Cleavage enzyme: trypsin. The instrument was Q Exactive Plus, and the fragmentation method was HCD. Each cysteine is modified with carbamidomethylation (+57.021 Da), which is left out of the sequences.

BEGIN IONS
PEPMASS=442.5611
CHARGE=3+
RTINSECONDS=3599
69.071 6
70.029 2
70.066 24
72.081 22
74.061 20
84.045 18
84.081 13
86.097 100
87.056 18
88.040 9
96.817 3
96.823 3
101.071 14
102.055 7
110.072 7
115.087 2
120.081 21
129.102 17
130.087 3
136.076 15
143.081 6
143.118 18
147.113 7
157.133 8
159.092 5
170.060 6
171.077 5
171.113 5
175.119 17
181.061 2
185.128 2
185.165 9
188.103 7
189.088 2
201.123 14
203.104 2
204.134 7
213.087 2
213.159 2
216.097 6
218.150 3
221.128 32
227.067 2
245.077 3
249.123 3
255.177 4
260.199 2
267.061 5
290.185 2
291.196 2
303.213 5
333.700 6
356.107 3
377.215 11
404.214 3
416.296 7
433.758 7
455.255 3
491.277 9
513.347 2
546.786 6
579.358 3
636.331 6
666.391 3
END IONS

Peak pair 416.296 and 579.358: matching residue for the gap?
The interval measures 163.062 and matches tyrosine (Y), residue mass 163.063.

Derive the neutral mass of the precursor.
A neutral mass of 1324.661 Da follows from (m/z − 1.00728) × 3.

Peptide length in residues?
Its length is 11 residues.

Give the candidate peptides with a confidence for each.
* NTEDLSSYLKR [99%]

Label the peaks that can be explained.
immonium T at 74.061, immonium E-H2O at 84.045, immonium K-NH3 at 84.081, immonium L/I at 86.097, a1 at 87.056, immonium D at 88.040, immonium E at 102.055, immonium Y at 136.076, y1 at 175.119, a2 at 188.103, b2 at 216.097, y4^2+ at 290.185, y2 at 303.213, y5^2+ at 333.700, y6^2+ at 377.215, y3 at 416.296, y7^2+ at 433.758, y8^2+ at 491.277, y9-H2O^2+ at 546.786, y4 at 579.358, y5 at 666.391

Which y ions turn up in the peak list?
y1, y2, y3, y4, y5, y6, y7 and y8.

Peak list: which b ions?
b2.